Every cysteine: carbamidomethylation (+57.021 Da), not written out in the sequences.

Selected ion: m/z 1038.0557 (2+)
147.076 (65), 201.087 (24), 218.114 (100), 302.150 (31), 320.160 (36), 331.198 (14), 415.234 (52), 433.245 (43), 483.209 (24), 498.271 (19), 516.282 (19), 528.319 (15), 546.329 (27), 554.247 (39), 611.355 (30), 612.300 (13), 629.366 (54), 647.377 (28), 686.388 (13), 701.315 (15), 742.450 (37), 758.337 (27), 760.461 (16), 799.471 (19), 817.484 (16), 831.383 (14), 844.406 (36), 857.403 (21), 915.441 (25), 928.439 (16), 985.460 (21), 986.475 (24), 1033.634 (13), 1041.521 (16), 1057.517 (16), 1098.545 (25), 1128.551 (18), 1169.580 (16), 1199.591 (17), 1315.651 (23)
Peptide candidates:
  AFTLITLGPITGQDSTGAIAQ (strong)
Theoretical neutral mass: 2074.0946 Da
Error: +1.1 ppm
Explained intensity: 57%
Bond coverage: 9 of 20
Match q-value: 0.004
Precursor neutral mass: 2074.097 Da
Order not shown by the fragments: A1-T3, P9-A18
What each peak is: 218.114 -> y2; 147.076 -> y1; 629.366 -> b6-H2O; 415.234 -> b4-H2O; 433.245 -> b4; 742.450 -> b7-H2O; 320.160 -> b3; 302.150 -> b3-H2O; 647.377 -> b6; 546.329 -> b5; 201.087 -> y2-NH3; 1315.651 -> y14; 799.471 -> b8-H2O; 817.484 -> b8; 760.461 -> b7; 528.319 -> b5-H2O; 331.198 -> y3; 612.300 -> internal PITGQD

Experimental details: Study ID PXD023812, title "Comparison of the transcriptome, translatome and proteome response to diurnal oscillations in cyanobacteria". Origin (species): Synechocystis sp. PCC 6803 substr. GT-I. Recorded for this sample: strain: PCC 6803 substrain GT-I; material: cells; medium: BG-11; setting: turbidostat photobioreactor, artificial day-night light regime, 7% CO2. enzyme=trypsin. MS2 spectra: HCD, acquired on Q Exactive HF.